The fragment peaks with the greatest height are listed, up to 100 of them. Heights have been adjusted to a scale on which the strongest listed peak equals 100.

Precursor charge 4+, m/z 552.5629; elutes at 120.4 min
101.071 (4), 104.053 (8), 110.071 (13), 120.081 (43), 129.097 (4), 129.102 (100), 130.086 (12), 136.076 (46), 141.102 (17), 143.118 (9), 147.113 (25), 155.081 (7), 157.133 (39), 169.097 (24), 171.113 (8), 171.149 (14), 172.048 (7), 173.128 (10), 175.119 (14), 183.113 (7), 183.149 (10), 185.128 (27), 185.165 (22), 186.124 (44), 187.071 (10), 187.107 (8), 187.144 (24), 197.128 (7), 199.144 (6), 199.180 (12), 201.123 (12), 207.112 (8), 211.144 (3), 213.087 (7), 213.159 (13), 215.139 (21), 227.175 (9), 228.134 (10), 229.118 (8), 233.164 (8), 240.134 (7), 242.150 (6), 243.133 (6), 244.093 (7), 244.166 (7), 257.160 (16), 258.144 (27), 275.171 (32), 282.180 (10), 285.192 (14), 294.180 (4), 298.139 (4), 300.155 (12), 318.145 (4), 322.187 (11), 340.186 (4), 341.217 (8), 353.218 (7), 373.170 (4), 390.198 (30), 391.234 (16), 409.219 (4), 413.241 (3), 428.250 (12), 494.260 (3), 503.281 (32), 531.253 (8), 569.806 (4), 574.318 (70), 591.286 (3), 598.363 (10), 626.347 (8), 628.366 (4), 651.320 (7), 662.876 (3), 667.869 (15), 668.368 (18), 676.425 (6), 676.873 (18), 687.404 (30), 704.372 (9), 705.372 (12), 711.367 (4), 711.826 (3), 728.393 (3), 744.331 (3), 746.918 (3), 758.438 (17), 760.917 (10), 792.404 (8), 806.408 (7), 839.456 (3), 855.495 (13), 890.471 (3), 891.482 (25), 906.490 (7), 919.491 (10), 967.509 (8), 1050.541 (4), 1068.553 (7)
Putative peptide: VGKPDVDKIEGLTPAIAIDQK (prob. 0.99)
PTMs: none | Precursor error: +0.7 ppm | Share of listed intensity explained: 42% | Backbone bonds with an ion: 13 of 20 | Order not shown by the fragments: V1-K3, P4-D7, I9-G11
Peaks accounted for: y1 +K = 147.113; y2 +Q = 275.171; y3 +D = 390.198; y4 +I = 503.281; y5 +A = 574.318; y6 +I = 687.404; y7 +A = 758.438; y8 +P = 855.495; y8(2+) = 428.250; b3 +VGK = 285.192; b7 = 711.367; b8 +K = 839.456; b11(2+) +IEG = 569.806; b12(2+) +L = 626.347; b13(2+) +T = 676.873; b15(2+) +PA = 760.917; y1-NH3 = 130.086; y2-H2O = 257.160; y2-NH3 = 258.144; y3-NH3 = 373.170; b4-NH3(2+) = 183.113; b5-H2O(2+) = 240.134; b13-H2O(2+) = 667.869; b13-NH3(2+) = 668.368; a2 = 129.102; internal PAI = 282.180; internal IEG = 300.155; internal PAIA = 353.218; internal IEGL = 413.241; immonium Q = 101.071

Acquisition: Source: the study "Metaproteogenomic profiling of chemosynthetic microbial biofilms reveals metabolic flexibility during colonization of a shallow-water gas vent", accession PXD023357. Conditions of this sample: organism: microbial mat metagenome (Epsilon- and Gammaproteobacteria); material: filamentous microbial biofilm; setting: shallow-water marine gas vent, about 3 m depth; extract: total protein, Laemmli buffer and urea, in-gel trypsin digest; method: label-free nanoLC-MS/MS, C18, Q Exactive HF, data-dependent acquisition. For digestion, trypsin was used.